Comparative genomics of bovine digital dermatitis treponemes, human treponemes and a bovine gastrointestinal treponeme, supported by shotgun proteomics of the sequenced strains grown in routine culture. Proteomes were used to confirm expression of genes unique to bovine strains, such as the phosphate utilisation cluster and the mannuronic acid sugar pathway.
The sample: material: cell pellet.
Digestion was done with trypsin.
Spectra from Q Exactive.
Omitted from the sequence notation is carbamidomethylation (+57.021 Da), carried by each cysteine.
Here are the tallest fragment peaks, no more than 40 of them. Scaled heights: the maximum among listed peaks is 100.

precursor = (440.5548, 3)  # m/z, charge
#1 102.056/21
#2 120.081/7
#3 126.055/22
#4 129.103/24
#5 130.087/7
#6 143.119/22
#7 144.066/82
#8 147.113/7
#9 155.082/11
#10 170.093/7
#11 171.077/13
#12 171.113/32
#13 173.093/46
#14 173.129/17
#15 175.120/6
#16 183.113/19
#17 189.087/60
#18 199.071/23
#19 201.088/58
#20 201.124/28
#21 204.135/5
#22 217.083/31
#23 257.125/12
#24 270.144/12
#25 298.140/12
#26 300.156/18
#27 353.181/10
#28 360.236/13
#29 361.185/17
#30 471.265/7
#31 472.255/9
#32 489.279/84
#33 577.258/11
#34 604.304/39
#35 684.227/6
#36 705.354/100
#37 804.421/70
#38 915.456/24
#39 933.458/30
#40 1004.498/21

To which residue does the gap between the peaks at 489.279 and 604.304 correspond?
Gap 115.025: aspartate (D), residue mass 115.027.

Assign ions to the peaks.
{"y1": 147.113, "y2": 204.135, "y3": 360.236, "y4": 489.279, "y5": 604.304, "y6": 705.354, "y6++": 353.181, "y7": 804.421, "y8": 933.458, "y9": 1004.498, "b2": 217.083, "y1-H2O": 129.103, "y1-NH3": 130.087, "y4-H2O": 471.265, "y4-NH3": 472.255, "y8-H2O": 915.456, "b2-H2O": 199.071, "b3-H2O": 298.140, "a2": 189.087, "internal VA-CO": 143.119, "internal VA": 171.113, "internal AE-CO": 173.093, "internal TV-CO": 173.129, "internal TV-H2O": 183.113, "internal AE": 201.088, "internal TV": 201.124, "internal VAE": 300.156, "Imm-E": 102.056}

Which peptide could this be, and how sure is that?
DTVAEVTDERGK
Posterior probability: 99%

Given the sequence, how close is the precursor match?
The mass error is +4.6 ppm, as the calculated m/z is 440.5528.

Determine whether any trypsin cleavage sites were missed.
1 altogether: after R10.